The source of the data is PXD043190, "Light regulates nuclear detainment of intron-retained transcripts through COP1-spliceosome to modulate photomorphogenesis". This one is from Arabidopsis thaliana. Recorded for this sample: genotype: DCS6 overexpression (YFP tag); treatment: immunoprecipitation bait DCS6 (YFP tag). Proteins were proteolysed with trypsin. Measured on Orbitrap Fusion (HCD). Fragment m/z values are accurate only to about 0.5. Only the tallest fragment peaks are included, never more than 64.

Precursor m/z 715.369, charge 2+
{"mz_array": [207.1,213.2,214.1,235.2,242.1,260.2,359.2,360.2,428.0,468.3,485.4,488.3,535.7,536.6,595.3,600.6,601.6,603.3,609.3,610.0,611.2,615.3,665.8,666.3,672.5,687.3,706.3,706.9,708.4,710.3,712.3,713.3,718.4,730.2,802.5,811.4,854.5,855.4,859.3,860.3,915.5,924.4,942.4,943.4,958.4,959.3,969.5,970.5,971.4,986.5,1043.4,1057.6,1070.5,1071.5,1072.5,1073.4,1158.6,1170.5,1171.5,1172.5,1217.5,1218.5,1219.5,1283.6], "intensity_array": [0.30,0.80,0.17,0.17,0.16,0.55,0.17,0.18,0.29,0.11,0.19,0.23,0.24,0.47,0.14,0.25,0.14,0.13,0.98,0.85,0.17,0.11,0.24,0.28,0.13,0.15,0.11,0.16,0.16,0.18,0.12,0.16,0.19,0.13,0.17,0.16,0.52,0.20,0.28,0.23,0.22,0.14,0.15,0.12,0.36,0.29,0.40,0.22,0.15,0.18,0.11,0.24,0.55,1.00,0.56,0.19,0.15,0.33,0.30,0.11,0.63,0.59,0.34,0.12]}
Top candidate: VIFTDHNDEVLK (confident, 99%)
Mods: none
Elemental formula: C64H100N16O21
Calculated mass: 1428.7249 Da
Matched intensity: 54%
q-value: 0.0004
Annotated peaks:
- 213.2: b2
- 260.2: y2
- 359.2: y3 or y6++
- 360.2: b3
- 485.4: y8++
- 488.3: y4
- 603.3: y5
- 609.3: y10++
- 665.8: y11++
- 706.3: prec-H2O++
- 713.3: b6
- 854.5: y7
- 855.4: y7 M+1
- 924.4: b8-H2O
- 942.4: b8
- 969.5: y8
- 970.5: y8 M+1
- 1043.4: a9
- 1070.5: y9
- 1071.5: b9
- 1072.5: b9 M+1
- 1170.5: b10
- 1171.5: b10 M+1
- 1217.5: y10
- 1218.5: y10 M+1
- 1283.6: b11